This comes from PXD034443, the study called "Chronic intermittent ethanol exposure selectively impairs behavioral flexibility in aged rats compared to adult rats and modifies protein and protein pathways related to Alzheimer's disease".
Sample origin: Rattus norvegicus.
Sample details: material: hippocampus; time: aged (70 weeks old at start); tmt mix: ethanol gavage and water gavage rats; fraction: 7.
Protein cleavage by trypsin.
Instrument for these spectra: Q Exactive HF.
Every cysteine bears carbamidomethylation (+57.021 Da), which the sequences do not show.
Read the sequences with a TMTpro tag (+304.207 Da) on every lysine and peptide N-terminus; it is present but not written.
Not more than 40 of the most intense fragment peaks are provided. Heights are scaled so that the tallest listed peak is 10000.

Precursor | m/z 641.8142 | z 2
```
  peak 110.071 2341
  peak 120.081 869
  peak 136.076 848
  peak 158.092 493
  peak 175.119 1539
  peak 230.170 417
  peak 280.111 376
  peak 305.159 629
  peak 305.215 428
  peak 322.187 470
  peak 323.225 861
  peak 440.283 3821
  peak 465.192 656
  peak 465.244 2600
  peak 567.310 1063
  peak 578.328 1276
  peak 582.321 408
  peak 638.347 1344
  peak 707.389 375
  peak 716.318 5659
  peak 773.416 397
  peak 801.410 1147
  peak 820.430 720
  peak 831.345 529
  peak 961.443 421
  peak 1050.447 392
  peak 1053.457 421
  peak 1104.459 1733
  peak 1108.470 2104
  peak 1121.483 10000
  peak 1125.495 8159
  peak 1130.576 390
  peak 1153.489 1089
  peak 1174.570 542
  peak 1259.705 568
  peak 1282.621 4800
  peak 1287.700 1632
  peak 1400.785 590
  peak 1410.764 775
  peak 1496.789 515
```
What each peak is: 175.119 (y(1) +R); 322.187 (y(2) +F); 716.318 (y(5) +AYC); 831.345 (y(6) +D); 567.310 (b(2) +FD); 638.347 (b(3) +A); 801.410 (b(4) +Y); 961.443 (b(5) +C); 158.092 (y(1)-NH3); 305.159 (y(2)-NH3); 465.192 (y(3)-NH3); 773.416 (a(4)); 1282.621 (parent); 120.081 (F immonium); 136.076 (Y immonium); 305.215 (whole tag)
Sequence: FDAYCFR [firm]
Molecular formula: C53[13C]7H84N12[15N]2O15S
Calculated mass: 1281.6137 Da
Error: +0.1 ppm
Backbone bonds with an ion: 6 of 6
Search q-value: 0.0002
Observed mass: 1281.614 Da
Order not fixed by the main ion series: none